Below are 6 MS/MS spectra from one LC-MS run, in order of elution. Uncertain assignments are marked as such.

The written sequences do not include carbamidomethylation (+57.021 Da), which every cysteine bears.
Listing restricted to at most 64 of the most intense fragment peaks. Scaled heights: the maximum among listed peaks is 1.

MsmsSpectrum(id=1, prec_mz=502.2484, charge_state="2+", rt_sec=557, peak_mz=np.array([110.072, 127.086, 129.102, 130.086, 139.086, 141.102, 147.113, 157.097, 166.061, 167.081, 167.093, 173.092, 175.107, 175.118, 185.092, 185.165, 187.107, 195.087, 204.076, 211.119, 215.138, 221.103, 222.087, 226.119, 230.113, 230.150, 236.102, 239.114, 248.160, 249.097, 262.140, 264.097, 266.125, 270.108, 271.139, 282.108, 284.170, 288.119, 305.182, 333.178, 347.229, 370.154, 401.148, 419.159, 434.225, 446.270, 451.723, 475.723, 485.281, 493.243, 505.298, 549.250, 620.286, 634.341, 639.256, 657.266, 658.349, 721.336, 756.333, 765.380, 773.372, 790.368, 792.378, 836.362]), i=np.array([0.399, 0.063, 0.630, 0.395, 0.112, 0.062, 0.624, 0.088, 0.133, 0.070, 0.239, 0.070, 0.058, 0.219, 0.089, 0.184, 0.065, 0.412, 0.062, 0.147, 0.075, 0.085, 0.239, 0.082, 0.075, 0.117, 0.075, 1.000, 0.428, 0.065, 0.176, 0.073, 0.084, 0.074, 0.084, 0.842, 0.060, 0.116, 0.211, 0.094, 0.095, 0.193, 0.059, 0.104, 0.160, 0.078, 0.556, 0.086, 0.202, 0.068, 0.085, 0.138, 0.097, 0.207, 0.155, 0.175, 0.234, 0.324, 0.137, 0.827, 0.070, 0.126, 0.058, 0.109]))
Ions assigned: 147.113 [y1] | 248.160 [y2] | 347.229 [y3] | 505.298 [y5] | 634.341 [y6] | 765.380 [y7] | 451.723 [y8++] | 239.114 [b2] | 370.154 [b3] | 657.266 [b6] | 756.333 [b7] | 129.102 [y1-H2O] | 130.086 [y1-NH3] | 230.150 [y2-H2O] | 221.103 [b2-H2O] | 639.256 [b6-H2O] | 211.119 [a2] | 493.243 [p-H2O++] | 270.108 [internal-ESA-H2O] | 288.119 [internal-ESA] | 419.159 [internal-MESA] | 110.072 [immonium H]
Peptide call: THMESAVTK, 0.99
Formula: C41H70N12O15S
Theoretical neutral mass: 1002.4804 Da
Intensity explained: 53%
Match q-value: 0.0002
Taxon: Phaffia rhodozyma

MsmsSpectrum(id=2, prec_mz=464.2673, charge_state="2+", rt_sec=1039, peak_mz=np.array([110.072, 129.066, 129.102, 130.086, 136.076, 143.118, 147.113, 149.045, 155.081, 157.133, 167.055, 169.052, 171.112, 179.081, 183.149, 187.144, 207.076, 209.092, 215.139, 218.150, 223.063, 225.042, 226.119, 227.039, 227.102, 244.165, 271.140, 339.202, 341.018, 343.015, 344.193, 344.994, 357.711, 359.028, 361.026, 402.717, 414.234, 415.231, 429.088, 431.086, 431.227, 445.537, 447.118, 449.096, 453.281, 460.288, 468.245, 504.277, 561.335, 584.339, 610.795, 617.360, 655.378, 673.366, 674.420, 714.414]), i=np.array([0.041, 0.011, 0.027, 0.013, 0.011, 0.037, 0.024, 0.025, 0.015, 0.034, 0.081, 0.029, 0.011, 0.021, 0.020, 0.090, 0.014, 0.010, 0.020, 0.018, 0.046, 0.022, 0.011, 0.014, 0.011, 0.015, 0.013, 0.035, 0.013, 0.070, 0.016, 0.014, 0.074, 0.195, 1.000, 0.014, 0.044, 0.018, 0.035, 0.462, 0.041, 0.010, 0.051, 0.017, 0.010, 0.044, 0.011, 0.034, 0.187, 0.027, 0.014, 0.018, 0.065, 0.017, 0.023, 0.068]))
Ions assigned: 147.113 [y1] | 218.150 [y2] | 460.288 [y3] | 561.335 [y4] | 674.420 [y5] | 468.245 [b5] | 129.102 [y1-H2O] | 130.086 [y1-NH3] | 155.081 [a2] | 226.119 [a3]
Peptide call: (pyro)-QAAITK(gg)AK, 0.90
Formula: C40H70N12O13
Theoretical neutral mass: 926.5185 Da
Intensity explained: 11%
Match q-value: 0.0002
Taxon: Phaffia rhodozyma

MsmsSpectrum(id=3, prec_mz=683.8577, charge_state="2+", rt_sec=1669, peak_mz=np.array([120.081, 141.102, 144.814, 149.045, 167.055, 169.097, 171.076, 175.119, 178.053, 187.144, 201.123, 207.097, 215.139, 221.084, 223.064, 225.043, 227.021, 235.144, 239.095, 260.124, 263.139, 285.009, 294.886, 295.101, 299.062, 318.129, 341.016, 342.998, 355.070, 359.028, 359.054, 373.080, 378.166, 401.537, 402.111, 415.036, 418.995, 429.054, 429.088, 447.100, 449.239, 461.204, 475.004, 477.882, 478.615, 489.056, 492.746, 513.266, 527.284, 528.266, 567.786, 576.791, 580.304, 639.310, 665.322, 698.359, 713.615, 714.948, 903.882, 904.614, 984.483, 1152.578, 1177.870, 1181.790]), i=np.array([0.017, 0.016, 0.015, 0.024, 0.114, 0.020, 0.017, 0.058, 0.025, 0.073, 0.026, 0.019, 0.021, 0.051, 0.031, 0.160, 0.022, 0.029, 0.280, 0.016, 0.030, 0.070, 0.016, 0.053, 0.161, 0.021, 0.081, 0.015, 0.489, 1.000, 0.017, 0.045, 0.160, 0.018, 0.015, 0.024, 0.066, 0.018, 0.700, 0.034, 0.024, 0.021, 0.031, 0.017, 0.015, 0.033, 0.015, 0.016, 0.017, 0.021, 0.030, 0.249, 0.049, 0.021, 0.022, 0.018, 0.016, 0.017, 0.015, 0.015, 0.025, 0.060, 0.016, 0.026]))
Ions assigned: 175.119 [y1] | 698.359 [y6] | 984.483 [y9] | 492.746 [y9++] | 528.266 [y10++] | 1152.578 [y11] | 576.791 [y11++] | 215.139 [b2] | 567.786 [y11-H2O++] | 187.144 [a2]
Peptide call: TLPAGTQSHALDR, 0.90
Formula: C57H95N19O20
Theoretical neutral mass: 1365.7001 Da
Intensity explained: 12%
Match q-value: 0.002
Taxon: Phaffia rhodozyma

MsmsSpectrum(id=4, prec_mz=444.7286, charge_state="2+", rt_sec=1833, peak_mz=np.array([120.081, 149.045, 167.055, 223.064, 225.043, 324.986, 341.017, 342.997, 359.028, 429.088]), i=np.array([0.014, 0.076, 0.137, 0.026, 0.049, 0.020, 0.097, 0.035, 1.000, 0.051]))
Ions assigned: 120.081 [immonium F]
Peptide call: AFMNHLR, 0.60

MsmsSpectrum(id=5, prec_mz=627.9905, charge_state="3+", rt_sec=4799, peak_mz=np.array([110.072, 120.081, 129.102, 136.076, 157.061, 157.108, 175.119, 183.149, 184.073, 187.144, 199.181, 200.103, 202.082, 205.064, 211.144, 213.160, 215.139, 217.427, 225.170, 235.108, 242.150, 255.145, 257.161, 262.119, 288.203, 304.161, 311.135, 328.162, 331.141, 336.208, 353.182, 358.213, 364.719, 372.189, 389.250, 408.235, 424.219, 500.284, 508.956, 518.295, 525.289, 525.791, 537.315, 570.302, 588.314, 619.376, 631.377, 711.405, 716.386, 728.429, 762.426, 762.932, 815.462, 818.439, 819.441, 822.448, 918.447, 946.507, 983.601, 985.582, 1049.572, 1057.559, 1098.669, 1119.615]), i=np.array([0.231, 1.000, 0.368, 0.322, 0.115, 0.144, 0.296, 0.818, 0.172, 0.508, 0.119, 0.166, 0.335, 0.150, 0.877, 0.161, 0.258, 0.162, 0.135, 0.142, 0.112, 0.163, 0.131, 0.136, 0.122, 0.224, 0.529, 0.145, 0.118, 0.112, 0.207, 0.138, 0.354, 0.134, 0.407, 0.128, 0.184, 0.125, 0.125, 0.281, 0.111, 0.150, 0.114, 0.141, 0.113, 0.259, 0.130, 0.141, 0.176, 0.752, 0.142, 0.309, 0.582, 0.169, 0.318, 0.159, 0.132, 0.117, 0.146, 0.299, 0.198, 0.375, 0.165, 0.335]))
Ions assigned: 389.250 [y2] | 518.295 [y3] | 631.377 [y4] | 728.429 [y5] | 364.719 [y5++] | 815.462 [y6] | 408.235 [y6++] | 946.507 [y7] | 200.103 [b2] | 328.162 [b3] | 588.314 [b5] | 129.102 [y1-H2O] | 500.284 [y3-H2O] | 711.405 [y5-NH3] | 311.135 [b3-NH3] | 424.219 [b4-NH3] | 570.302 [b5-H2O] | 918.447 [b8-H2O] | 120.081 [immonium F]
Peptide call: QAQLFFNSMSPIEK(gg)K, 0.80 / QAQLFFNSMSPIEKK(gg), 0.20
The site of the modification is ambiguous.
Taxon: Phaffia rhodozyma

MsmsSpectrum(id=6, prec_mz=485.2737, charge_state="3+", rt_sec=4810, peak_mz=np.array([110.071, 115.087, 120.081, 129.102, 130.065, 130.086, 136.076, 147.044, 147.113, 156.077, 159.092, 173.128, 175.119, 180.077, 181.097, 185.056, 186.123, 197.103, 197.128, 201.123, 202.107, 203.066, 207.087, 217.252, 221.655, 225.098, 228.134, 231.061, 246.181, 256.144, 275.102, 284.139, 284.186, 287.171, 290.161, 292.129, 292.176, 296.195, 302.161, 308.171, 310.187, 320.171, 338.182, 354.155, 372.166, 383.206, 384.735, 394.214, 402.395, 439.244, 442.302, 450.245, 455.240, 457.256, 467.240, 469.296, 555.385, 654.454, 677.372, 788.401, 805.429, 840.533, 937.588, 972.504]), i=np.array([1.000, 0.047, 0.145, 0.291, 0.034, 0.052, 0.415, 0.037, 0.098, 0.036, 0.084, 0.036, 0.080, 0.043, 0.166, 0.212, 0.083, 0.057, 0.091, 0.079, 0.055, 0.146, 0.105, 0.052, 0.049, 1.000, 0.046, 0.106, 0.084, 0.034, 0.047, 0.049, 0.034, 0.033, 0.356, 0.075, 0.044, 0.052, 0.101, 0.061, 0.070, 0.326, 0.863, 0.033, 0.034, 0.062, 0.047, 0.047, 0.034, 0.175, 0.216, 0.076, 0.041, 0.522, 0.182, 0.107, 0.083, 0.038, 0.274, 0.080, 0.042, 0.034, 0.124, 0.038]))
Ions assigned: 147.113 [y1] | 246.181 [y2] | 173.128 [y3++] | 442.302 [y4] | 221.655 [y4++] | 555.385 [y5] | 654.454 [y6] | 840.533 [y7] | 937.588 [y8] | 469.296 [y8++] | 231.061 [b2] | 129.102 [y1-H2O] | 130.086 [y1-NH3] | 203.066 [a2] | 159.092 [immonium W]
Peptide call: DDTGKPWVLPVVK, 0.90
Formula: C68H108N16O19
Theoretical neutral mass: 1452.7977 Da
Intensity explained: 17%
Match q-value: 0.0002
Taxon: Phaffia rhodozyma

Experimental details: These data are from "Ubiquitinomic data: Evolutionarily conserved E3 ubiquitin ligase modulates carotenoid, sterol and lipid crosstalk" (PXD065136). The analysed material came from Phaffia rhodozyma. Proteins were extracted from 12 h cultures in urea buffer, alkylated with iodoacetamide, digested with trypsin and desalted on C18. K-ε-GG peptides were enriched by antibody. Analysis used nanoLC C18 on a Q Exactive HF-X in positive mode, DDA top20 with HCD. The sample: strain: CBS 6938; genotype: wild type; material: cells; time: 12 h culture; extract: K-ε-GG ubiquitin remnant peptide enrichment. Protease for the digest: trypsin. These are HCD spectra acquired on Q Exactive HF-X.